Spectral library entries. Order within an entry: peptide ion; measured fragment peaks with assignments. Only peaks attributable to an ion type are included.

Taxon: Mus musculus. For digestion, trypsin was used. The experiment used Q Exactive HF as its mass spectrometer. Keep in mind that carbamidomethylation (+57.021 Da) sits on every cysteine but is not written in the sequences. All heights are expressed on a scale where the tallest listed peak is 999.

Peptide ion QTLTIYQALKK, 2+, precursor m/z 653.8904
101.071 226 a1
129.102 999 y1-18
130.087 190 y1-17
136.076 241 Y immonium
147.113 416 y1
187.144 250 int TL-28
202.119 227 a2
212.103 383 b2-18
213.087 67 b2-17
215.139 165 int TL
230.114 419 b2
275.208 312 y2
325.187 192 b3-18
326.171 58 b3-17
363.167 163 int YQA
388.291 60 y3
427.218 315 b4-17
459.329 180 y4
476.250 144 int IYQA
482.795 212 y8^2
587.387 203 y5
644.884 920 parent-18^2
750.451 901 y6
863.534 533 y7
901.478 73 b8-18
964.583 740 y8
1014.561 67 b9-18
1077.668 498 y9
1178.709 68 y10
Chance of being right: 99%

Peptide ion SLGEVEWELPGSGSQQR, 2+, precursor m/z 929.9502
159.092 34 W immonium
173.128 80 a2
175.119 46 y1
187.071 60 int GE
201.123 87 b2
202.082 26 int GSG
229.118 41 int EV
258.145 58 b3
286.139 74 int GEV
298.119 22 int EW-18
300.155 23 int LGE
316.129 34 int EW
359.191 27 a4
369.176 57 b4-18
387.187 122 b4
415.184 22 int GEVE
427.161 21 int EWE-18
445.170 29 int EWE
458.260 39 a5
468.246 45 b5-18
486.256 46 b5
544.240 23 int EVEW
575.289 47 y5
587.305 19 a6
597.287 52 b6-18
615.299 40 b6
719.342 56 y7
783.364 25 b7-18
798.382 28 y8-18
799.375 38 y8-17
801.378 27 b7
816.395 999 y8
912.414 21 b8-18
1043.502 32 b9
1058.522 213 y10
1244.601 237 y11
1373.645 177 y12
1472.711 58 y13
Chance of being right: 99%

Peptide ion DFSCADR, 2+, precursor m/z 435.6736
112.087 41 R-17 immonium
120.081 204 F immonium
157.109 16 y1-18
158.093 93 y1-17
175.119 999 y1
235.108 531 a2
245.093 33 b2-18
248.069 21 int SC
263.102 72 b2
290.146 20 y2
304.626 18 y5^2
361.183 113 y3
521.214 122 y4
608.245 439 y5
Chance of being right: 99%